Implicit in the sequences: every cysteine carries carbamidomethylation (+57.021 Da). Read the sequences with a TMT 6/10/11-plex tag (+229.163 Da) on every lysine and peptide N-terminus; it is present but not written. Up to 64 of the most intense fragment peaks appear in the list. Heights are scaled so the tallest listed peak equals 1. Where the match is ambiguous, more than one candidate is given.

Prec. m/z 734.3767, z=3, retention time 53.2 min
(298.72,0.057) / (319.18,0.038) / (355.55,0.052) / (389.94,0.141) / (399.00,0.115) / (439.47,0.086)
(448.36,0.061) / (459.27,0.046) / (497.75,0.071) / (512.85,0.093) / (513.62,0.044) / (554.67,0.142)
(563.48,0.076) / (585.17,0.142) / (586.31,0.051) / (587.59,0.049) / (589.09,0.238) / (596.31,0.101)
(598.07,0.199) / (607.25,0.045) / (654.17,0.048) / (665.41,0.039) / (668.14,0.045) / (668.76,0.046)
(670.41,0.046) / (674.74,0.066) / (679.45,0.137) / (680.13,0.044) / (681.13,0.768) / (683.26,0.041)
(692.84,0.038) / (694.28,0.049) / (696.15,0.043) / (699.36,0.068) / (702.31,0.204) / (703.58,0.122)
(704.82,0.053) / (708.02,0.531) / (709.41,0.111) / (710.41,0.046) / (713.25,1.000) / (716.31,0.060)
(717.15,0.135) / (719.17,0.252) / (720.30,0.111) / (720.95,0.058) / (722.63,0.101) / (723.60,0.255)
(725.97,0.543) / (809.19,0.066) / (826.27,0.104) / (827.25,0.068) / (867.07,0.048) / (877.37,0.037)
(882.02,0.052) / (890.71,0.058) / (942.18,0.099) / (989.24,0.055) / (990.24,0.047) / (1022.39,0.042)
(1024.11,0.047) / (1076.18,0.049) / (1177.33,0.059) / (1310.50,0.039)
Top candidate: TQHLSVETSYLQHESGR (secure)
Modified residues: only the fixed ones
Monoisotopic mass: 2200.1075 Da
Mass error: +0.3 ppm
Cleavages seen: 10 of 16
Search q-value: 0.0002
Protein match: Mitochondrial chaperone BCS1 (BCS1L, Q9Y276)
Location: 74-90
Protein's organism: Homo sapiens
Measured neutral mass: 2200.108 Da
Order not fixed by the main ion series: T1-Q2, V6-E7, S9-Y10, H13-E14, S15-R17
Ion assignments:
319.18 → y3
585.17 → y5
713.25 → y6
826.27 → y7
589.09 → y10 2+
703.58 → y12 2+
459.27 → b2
596.31 → b3
298.72 → b3 2+
709.41 → b4
399.00 → b5 2+
512.85 → b7 2+
563.48 → b8 2+
942.18 → b14 2+
694.28 → y12-H2O 2+
679.45 → b10-H2O 2+
554.67 → b8-H2O 2+ or b8-NH3 2+
598.07 → b9-H2O 2+ or b9-NH3 2+
586.31 → y5 iso1
710.41 → b4 iso1
827.25 → y7 iso1

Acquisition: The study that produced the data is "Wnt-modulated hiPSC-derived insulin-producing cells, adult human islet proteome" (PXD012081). This one is from Homo sapiens. Experimental condition: run type: fraction series; material: hiPSC-derived pancreatic endocrine cells and adult pancreatic islets (mixed in TMT pool); extract: basic pH reversed-phase peptide fraction. Digestion was done with trypsin. Run on Orbitrap Fusion, fragmented with CID. Fragment m/z values are accurate only to about 0.5.